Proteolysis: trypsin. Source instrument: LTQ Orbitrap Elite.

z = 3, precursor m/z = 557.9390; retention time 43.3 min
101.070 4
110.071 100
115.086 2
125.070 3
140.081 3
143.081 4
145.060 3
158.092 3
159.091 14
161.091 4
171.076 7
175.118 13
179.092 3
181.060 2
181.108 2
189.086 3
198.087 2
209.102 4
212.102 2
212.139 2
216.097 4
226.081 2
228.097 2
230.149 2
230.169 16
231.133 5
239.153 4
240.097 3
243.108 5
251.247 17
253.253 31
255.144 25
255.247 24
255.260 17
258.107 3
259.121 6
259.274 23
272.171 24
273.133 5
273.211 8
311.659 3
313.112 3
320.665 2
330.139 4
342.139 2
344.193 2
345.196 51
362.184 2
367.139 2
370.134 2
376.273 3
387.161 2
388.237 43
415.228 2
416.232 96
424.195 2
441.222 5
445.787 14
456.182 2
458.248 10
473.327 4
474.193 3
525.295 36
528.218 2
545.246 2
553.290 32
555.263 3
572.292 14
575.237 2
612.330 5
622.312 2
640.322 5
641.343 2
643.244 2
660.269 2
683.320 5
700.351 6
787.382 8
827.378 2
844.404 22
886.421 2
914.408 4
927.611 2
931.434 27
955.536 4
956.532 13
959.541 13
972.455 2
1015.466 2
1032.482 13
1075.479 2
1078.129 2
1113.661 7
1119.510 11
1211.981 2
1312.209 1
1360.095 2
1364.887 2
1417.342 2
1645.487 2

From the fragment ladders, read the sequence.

The 3+ precursor at m/z 557.9390 corresponds to a neutral mass of 1670.795 Da.

y-ion series, C-terminus onward, starting at 19.018 (water plus a proton):
y1 175.118: +156.100 = R
y2 272.171: +97.053 = P
y3 458.248: +186.077 = W
y4 572.292: +114.044 = N
y5 700.351: +128.059 = Q
y6 787.382: +87.031 = S
y7 844.404: +57.022 = G
y8 931.434: +87.030 = S
y9 1032.482: +101.048 = T
y10 1119.510: +87.028 = S
From the last y ion to the whole peptide (MH+): 552.29 = a mass that would fit H + W, after taking off the terminal +229.16

Take a proton (1.007) as the start and read the b series from the N-terminus:
b1 345.196: +344.189 = D with the terminal +229.16
b2 416.232: +71.036 = A
b3 553.290: +137.058 = H
b4 640.322: +87.032 = S
b? 972.455: +332.133 = a gap (residues unknown)

The peptide assignment is (tmt)-DAHSTSGSQNWPR, for which the calculated mass is 1670.796 Da.

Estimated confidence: very high
Annotated peaks:
ion	m/z
y1	175.118
y2	272.171
y3	458.248
y4	572.292
y5	700.351
y6	787.382
y7	844.404
y8	931.434
y9	1032.482
y10	1119.510
b1	345.196
b2	416.232
b3	553.290
b4	640.322
b4^2	320.665
b8	972.455
y1-17	158.092
y2-17	255.144
y3-17	441.222
y4-17	555.263
y5-17	683.320
y7-17	827.378
y8-17	914.408
b4-18	622.312
b4-18^2	311.659
b5-18^2	362.184
a2	388.237
a3	525.295
a4	612.330
int. SG	145.060
int. ST-28	161.091
int. ST-18	171.076
int. AH-28	181.108
int. ST	189.086
int. SQ-18	198.087
int. AH	209.102
int. SQ	216.097
int. QN	243.108
int. SQN	330.139
int. GSQN	387.161
imm(Q)	101.070
imm(H)	110.071
imm(W)	159.091
whole tag	230.169